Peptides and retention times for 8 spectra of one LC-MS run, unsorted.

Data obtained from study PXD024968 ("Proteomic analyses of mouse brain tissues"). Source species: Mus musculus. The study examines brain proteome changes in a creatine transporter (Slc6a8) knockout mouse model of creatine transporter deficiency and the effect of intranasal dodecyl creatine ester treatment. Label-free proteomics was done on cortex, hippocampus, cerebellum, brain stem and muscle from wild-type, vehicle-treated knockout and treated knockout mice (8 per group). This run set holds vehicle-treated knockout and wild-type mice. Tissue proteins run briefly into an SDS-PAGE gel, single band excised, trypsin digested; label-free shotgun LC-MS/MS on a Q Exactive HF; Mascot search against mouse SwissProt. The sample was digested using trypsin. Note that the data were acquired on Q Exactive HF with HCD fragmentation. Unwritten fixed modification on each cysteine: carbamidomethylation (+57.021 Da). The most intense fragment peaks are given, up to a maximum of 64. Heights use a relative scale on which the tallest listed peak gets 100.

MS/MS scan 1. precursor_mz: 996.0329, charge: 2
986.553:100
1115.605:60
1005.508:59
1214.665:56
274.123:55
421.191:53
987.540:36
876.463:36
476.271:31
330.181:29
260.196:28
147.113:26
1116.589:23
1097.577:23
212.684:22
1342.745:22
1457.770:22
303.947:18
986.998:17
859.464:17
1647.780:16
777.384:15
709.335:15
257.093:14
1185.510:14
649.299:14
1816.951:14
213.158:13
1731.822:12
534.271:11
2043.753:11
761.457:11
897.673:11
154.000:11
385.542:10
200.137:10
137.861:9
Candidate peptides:
* LCFLDKVEPQATISEIK 0.99
Ion assignments:
y1+ +K: 147.11
y2+ +I: 260.20
y4+ +SE: 476.27
y9+: 986.55
y10+ +E: 1115.61
y11+ +V: 1214.67
y12+ +K: 1342.75
y13+ +D: 1457.77
y15++ +FL: 859.46
b2+ +LC: 274.12
b3+ +F: 421.19
b4+ +L: 534.27
b5+ +D: 649.30
b6+ +K: 777.38
b7+ +V: 876.46
b8+ +E: 1005.51
y10-H2O+: 1097.58
Retention time: 65.1 min

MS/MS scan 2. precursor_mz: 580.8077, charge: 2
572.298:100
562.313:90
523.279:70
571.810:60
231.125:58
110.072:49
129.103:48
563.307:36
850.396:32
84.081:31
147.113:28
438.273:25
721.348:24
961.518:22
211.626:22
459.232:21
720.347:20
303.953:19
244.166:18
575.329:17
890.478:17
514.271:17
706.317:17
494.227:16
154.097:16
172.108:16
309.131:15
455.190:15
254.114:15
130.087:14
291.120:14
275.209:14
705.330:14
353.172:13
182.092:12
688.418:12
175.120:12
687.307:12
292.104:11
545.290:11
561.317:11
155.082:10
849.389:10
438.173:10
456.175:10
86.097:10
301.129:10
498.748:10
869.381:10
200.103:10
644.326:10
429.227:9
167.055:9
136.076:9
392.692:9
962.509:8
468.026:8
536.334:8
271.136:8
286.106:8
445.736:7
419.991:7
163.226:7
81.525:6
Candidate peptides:
* QAASDIHYKK 0.99
Ion assignments:
y1+ +K: 147.11
y2+ +K: 275.21
y3+ +Y: 438.27
y4+ +H: 575.33
y5+ +I: 688.42
y7+ +SD: 890.48
y7++: 445.74
y8+ +A: 961.52
b2+ +QA: 200.10
b3+ +A: 271.14
y1-H2O+: 129.10
y1-NH3+: 130.09
b2-H2O+: 182.09
b3-NH3+: 254.11
b5-H2O+: 455.19
b5-NH3+: 456.18
b7-H2O+: 705.33
b7-NH3+: 706.32
b7-H2O++: 353.17
b8-NH3+: 869.38
b9-H2O++: 498.75
a2+: 172.11
p-H2O++: 571.81
p-NH3++: 572.30
internal HY: 301.13
internal HYK: 429.23
immonium K-NH3: 84.08
immonium L/I: 86.10
immonium H: 110.07
immonium Y: 136.08
Retention time: 9.2 min

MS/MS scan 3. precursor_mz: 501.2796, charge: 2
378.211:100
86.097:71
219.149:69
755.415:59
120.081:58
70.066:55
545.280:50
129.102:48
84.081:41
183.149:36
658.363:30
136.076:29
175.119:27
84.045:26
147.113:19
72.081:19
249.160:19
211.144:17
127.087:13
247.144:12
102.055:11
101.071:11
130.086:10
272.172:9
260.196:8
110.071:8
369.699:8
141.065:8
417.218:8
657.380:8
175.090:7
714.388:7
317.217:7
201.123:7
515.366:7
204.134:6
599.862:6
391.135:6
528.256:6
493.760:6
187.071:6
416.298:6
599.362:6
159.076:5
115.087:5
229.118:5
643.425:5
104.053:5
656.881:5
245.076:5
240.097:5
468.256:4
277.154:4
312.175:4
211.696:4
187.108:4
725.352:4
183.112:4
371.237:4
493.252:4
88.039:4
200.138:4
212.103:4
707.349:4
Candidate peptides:
* FVPLQNQR 0.99
Ion assignments:
y1+ +R: 175.12
y3+ +NQ: 417.22
y4+ +Q: 545.28
y5+ +L: 658.36
y6+ +P: 755.42
y6++: 378.21
b2+ +FV: 247.14
y4-NH3+: 528.26
y6-NH3++: 369.70
a2+: 219.15
internal PL-CO: 183.15
internal PL: 211.14
immonium P: 70.07
immonium V: 72.08
immonium Q-NH3: 84.05
immonium L/I: 86.10
immonium Q: 101.07
immonium F: 120.08
Retention time: 29.8 min

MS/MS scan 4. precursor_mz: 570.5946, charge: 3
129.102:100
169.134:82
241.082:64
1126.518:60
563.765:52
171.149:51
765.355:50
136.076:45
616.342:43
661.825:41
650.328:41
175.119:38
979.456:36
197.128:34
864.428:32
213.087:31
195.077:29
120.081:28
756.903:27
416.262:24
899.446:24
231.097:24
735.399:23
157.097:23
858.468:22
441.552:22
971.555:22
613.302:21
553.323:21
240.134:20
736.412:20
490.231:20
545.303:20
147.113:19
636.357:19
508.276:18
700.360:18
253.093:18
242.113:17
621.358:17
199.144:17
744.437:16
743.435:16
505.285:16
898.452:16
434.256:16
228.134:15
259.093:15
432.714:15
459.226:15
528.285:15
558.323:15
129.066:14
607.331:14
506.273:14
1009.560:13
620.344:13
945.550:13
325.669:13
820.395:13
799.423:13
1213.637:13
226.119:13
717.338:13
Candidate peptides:
* EEEPVFDVDSEMRK 0.99
Ion assignments:
y1+ +K: 147.11
y3+ +MR: 434.26
y5+ +SE: 650.33
y5++: 325.67
y6+ +D: 765.36
y7+ +V: 864.43
y7++: 432.71
y8+ +D: 979.46
y8++: 490.23
y9+ +F: 1126.52
y9++: 563.77
y10++ +V: 613.30
y11++ +P: 661.83
y11+++: 441.55
b2+ +EE: 259.09
y1-H2O+: 129.10
y12-H2O++: 717.34
b2-H2O+: 241.08
a2+: 231.10
internal PVFD: 459.23
immonium F: 120.08
Retention time: 47.7 min

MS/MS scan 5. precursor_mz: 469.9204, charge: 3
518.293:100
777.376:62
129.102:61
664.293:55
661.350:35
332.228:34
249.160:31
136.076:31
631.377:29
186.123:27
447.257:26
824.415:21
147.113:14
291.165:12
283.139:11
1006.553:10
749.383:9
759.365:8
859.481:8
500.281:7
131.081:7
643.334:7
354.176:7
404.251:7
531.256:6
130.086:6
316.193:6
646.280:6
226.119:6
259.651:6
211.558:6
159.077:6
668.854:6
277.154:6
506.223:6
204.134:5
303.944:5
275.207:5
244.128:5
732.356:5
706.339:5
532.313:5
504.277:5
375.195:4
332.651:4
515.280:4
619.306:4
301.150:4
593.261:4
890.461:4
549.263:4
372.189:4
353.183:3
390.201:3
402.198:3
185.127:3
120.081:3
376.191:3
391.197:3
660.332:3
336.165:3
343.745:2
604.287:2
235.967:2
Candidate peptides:
* ASDKFDIIADGKK 0.99
Ion assignments:
y1+ +K: 147.11
y2+ +K: 275.21
y3+ +G: 332.23
y4+ +D: 447.26
y5+ +A: 518.29
y5++: 259.65
y6+ +I: 631.38
y6++: 316.19
y8+ +DI: 859.48
y9+ +F: 1006.55
y12++ +SDK: 668.85
b2+ +AS: 159.08
b4+ +DK: 402.20
b5+ +F: 549.26
b6+ +D: 664.29
b6++: 332.65
b7+ +I: 777.38
b8+ +I: 890.46
y1-H2O+: 129.10
y1-NH3+: 130.09
y5-H2O+: 500.28
b5-H2O+: 531.26
b6-H2O+: 646.28
b7-H2O+: 759.37
a2+: 131.08
a7+: 749.38
internal IA: 185.13
internal GK: 186.12
internal DK: 244.13
internal DGK: 301.15
internal ADGK: 372.19
internal DKF: 391.20
internal DKFD: 506.22
immonium F: 120.08
Retention time: 27.8 min

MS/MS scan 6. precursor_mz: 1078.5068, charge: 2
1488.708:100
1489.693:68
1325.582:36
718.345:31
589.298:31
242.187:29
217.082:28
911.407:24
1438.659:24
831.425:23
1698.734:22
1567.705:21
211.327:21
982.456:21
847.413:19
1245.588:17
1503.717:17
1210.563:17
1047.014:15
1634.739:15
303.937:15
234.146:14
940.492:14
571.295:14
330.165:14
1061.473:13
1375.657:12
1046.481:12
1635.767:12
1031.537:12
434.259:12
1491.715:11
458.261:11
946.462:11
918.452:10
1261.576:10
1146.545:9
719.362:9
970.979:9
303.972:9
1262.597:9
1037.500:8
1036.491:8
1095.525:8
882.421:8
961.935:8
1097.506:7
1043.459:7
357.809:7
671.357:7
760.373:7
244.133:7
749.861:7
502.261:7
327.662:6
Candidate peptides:
* SELKMEIDDLASNM[Oxidation]ETVSK 0.99
Ion assignments:
y2+ +SK: 234.15
y4+ +TV: 434.26
y8+: 911.41
y9+ +A: 982.46
y10+ +L: 1095.53
y11+ +D: 1210.56
y12+ +D: 1325.58
y13+ +I: 1438.66
y14+ +E: 1567.71
y15+ +M: 1698.73
b2+ +SE: 217.08
b3+ +L: 330.17
b4+ +K: 458.26
b5+ +M: 589.30
b6+ +E: 718.35
b7+ +I: 831.43
b8+ +D: 946.46
b9+ +D: 1061.47
b11+ +LA: 1245.59
b17++: 961.94
y8-CH4SO+: 847.41
y10-CH4SO+: 1031.54
y14-CH4SO+: 1503.72
b5-H2O+: 571.30
b9-H2O+: 1043.46
a8+: 918.45
internal LK: 242.19
Retention time: 54.4 min

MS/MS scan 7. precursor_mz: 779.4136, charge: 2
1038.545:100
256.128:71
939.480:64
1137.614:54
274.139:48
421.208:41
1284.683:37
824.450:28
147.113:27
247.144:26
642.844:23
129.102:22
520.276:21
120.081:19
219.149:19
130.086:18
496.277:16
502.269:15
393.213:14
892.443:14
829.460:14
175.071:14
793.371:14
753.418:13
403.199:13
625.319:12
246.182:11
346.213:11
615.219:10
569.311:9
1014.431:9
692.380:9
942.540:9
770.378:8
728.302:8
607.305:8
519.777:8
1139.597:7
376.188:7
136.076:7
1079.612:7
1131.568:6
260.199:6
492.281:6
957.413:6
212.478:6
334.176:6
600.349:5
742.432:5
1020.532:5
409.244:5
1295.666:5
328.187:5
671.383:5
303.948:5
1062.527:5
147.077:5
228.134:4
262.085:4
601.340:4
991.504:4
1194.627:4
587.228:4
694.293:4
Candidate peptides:
* SSVFVVDAKESYVK 0.99
Ion assignments:
y1+ +K: 147.11
y2+ +V: 246.18
y3+ +Y: 409.24
y4+ +S: 496.28
y5+ +E: 625.32
y6+ +K: 753.42
y7+ +A: 824.45
y8+ +D: 939.48
y9+ +V: 1038.55
y9++: 519.78
y10+ +V: 1137.61
y10++: 569.31
y11+ +F: 1284.68
y11++: 642.84
y12++ +V: 692.38
b2+ +SS: 175.07
b3+ +V: 274.14
b4+ +F: 421.21
b5+ +V: 520.28
y1-H2O+: 129.10
y1-NH3+: 130.09
y5-H2O+: 607.31
y9-H2O+: 1020.53
b3-H2O+: 256.13
b4-H2O+: 403.20
b5-H2O+: 502.27
b11-H2O+: 1131.57
a2+: 147.08
a4+: 393.21
a5+: 492.28
internal VF-CO: 219.15
internal VF: 247.14
internal SVF: 334.18
internal VFV: 346.21
immonium F: 120.08
immonium Y: 136.08
Probably mixed in: CTTDHISAAGPWLK/2 at m/z 778.88, with y2+ 260.20, b2+ 262.09, y5+ 600.35, b5+ 615.22, y6+ 671.38, b6+ 728.30, y8+ 829.46, y9+ 942.54, b9+ 957.41, b10+ 1014.43, y11+ 1194.63, y12+ 1295.67
Retention time: 44.0 min

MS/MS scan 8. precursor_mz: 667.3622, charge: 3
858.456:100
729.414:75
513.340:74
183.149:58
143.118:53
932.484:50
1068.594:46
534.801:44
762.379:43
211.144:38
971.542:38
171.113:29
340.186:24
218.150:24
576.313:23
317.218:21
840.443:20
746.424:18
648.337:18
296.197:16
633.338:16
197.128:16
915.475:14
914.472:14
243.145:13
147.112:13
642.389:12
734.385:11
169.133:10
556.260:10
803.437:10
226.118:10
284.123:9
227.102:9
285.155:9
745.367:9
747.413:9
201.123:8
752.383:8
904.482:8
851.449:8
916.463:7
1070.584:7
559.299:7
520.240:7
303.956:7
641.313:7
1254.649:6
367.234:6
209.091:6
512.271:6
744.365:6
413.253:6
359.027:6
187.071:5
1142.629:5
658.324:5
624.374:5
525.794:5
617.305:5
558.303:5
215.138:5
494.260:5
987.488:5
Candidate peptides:
* AVNKYGIGEPLESEPVVAK 0.99
Ion assignments:
y1+ +K: 147.11
y2+ +A: 218.15
y3+ +V: 317.22
y5+ +PV: 513.34
y6+ +E: 642.39
y7+ +S: 729.41
y8+ +E: 858.46
y9+ +L: 971.54
y10+ +P: 1068.59
y10++: 534.80
y12+ +GE: 1254.65
b2+ +AV: 171.11
b3+ +N: 285.16
b4+ +K: 413.25
b5+ +Y: 576.31
b6+ +G: 633.34
b7+ +I: 746.42
b8+ +G: 803.44
b9+ +E: 932.48
b11+ +PL: 1142.63
b14++ +ESE: 744.37
y2-NH3+: 201.12
y6-H2O+: 624.37
y8-H2O+: 840.44
y10-H2O++: 525.79
b5-H2O+: 558.30
b9-H2O+: 914.47
a2+: 143.12
internal PV-CO: 169.13
internal PL-CO: 183.15
internal GE: 187.07
internal PV: 197.13
internal EP-H2O: 209.09
internal PL: 211.14
internal EP: 227.10
internal NK: 243.15
internal GEP: 284.12
internal PVV: 296.20
internal EPL: 340.19
internal PVVA: 367.23
internal PLESE: 556.26
b9-H2O+ 13C: 915.48
Retention time: 46.8 min